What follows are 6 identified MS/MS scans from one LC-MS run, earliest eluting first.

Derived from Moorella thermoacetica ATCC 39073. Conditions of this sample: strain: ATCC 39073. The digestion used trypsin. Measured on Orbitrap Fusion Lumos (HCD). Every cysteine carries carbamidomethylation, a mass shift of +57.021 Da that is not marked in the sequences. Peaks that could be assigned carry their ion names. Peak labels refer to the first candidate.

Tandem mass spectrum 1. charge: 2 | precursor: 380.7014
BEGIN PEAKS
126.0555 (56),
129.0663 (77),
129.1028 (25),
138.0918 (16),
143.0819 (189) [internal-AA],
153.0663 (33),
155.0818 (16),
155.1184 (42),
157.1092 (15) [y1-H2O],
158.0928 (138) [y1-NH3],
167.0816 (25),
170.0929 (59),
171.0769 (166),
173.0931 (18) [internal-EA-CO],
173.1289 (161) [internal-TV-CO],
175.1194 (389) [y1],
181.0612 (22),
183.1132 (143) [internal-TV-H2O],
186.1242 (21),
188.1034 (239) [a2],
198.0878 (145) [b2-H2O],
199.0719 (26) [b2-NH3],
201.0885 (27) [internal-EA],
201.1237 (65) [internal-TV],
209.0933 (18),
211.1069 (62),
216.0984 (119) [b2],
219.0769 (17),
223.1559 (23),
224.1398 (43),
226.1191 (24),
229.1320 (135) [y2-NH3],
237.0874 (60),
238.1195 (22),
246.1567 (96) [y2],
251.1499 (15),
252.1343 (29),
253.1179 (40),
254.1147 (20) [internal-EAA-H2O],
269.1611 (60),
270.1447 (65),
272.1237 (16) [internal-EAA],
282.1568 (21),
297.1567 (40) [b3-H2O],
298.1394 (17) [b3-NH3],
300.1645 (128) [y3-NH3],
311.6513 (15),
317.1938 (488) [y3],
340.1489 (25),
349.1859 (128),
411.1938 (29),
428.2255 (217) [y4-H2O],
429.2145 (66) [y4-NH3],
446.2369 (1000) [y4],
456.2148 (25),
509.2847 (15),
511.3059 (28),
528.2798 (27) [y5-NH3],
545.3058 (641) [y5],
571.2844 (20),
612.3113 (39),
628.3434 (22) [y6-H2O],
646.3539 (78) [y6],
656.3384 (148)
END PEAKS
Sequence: NTVEAAR 0.99

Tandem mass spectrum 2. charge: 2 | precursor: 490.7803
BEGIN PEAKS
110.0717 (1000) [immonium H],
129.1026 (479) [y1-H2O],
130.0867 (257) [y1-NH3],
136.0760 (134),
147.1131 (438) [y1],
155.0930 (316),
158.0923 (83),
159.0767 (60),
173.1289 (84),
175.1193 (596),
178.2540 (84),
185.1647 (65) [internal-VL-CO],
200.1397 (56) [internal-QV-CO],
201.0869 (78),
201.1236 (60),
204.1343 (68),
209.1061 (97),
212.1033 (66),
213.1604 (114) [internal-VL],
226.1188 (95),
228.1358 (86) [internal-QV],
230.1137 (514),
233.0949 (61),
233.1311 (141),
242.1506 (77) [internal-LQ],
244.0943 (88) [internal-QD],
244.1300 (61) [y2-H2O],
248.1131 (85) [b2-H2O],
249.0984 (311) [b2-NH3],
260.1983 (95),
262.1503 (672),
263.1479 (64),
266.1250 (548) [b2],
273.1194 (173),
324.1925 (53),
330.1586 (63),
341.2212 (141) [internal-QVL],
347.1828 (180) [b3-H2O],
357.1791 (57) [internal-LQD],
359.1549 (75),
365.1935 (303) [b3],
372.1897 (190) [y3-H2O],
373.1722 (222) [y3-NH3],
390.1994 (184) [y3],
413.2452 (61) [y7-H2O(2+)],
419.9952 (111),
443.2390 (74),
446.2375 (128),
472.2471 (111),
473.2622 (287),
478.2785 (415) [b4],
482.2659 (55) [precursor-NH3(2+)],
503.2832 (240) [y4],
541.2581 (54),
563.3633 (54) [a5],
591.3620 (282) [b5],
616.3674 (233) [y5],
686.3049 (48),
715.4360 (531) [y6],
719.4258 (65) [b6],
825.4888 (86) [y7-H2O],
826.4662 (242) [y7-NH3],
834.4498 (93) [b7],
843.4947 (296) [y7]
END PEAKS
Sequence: HQVLLQDK 0.99

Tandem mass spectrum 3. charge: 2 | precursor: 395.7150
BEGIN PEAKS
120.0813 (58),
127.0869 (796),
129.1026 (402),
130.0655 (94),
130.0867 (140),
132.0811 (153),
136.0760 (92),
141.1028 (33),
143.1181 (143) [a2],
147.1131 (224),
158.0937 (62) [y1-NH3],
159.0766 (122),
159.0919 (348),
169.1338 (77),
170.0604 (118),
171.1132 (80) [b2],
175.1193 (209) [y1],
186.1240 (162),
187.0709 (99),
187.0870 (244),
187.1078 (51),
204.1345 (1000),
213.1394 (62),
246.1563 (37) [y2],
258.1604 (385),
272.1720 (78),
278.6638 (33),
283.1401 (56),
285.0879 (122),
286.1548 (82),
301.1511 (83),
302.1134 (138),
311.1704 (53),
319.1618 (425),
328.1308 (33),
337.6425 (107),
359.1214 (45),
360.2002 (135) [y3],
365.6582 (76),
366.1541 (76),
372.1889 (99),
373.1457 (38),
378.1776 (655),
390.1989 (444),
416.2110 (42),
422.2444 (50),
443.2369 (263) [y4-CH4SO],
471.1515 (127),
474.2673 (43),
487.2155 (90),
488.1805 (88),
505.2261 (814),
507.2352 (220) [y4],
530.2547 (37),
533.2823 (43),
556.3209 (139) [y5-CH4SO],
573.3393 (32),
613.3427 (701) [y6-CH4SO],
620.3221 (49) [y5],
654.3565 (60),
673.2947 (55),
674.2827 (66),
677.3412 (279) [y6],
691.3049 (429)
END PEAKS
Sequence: LGLM(+15.99)NAR 0.90
Likely interfering peptide: VWDADGK, charge 2, m/z 395.69; its peaks: y1 147.11, y2 204.13, b2 286.15, y3 319.16, y4 390.20, y5 505.23, y6 691.30

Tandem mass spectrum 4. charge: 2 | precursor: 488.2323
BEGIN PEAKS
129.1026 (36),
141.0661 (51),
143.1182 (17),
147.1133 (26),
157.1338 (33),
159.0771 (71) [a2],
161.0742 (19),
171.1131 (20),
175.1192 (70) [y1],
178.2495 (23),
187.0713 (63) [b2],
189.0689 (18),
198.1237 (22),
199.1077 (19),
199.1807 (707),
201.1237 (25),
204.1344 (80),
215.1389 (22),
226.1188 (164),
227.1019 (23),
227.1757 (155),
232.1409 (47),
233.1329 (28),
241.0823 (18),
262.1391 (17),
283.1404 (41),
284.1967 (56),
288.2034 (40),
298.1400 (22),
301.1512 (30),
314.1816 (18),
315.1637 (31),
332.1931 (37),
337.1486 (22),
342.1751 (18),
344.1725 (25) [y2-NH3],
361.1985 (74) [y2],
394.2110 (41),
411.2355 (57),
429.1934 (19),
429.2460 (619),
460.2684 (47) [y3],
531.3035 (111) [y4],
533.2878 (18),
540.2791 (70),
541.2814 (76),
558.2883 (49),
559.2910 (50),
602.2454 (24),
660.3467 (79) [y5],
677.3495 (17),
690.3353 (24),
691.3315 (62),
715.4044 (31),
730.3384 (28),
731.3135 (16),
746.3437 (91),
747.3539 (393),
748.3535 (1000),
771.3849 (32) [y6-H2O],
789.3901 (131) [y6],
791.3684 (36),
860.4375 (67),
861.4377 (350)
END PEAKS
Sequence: GEEEAVWR 0.90
Likely interfering peptide: ILGMEPQGK, charge 2, m/z 486.76; its peaks: y1 147.11, y2 204.13, b2 227.18, b3 284.20, y3 332.19, y4 429.25, y5 558.29

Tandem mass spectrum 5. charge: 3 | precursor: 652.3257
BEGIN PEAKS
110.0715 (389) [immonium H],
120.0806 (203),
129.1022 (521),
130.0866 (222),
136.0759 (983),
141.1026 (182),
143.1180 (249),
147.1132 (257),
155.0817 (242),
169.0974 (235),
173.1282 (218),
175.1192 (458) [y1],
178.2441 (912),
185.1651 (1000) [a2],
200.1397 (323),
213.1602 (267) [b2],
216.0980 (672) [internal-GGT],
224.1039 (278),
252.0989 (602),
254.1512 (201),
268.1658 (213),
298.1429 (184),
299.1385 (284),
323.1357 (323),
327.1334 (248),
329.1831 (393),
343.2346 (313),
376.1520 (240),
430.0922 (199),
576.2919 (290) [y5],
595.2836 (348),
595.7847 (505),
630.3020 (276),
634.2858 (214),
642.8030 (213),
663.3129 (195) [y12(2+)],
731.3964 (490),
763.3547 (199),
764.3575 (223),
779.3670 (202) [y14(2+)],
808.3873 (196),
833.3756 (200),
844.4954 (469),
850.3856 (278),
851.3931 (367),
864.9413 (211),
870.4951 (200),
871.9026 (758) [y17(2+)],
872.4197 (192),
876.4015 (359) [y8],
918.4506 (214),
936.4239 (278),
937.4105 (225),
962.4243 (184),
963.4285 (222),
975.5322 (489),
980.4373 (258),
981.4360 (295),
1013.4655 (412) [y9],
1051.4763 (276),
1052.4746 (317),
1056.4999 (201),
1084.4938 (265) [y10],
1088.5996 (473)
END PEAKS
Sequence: LVGGATMLQAHGQDGGTWR 0.90

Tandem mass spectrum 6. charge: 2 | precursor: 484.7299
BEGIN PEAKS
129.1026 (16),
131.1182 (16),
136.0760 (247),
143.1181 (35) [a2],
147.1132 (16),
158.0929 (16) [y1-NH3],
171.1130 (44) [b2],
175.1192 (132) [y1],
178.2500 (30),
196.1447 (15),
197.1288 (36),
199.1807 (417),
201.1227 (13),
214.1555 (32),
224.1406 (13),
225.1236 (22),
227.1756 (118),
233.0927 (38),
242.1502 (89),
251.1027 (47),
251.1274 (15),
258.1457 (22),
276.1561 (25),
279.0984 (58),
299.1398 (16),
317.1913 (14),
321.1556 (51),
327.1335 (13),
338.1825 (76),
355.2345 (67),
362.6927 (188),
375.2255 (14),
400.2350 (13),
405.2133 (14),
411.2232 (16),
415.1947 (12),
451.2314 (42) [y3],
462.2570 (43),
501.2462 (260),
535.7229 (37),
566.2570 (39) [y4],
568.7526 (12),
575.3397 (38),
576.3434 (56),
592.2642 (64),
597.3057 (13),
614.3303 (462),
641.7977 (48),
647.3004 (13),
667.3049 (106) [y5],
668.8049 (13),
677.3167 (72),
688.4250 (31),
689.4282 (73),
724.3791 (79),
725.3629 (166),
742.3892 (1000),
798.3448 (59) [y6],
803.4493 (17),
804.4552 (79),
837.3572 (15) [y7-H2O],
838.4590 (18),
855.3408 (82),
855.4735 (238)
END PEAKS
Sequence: LGMTDFER 0.90
Likely interfering peptide: YDILSVEK, charge 2, m/z 483.76; its peaks: y1 147.11, y2 276.16, b2 279.10, y3 375.23, y4 462.26, y5 575.34, y6 688.43, y7 803.45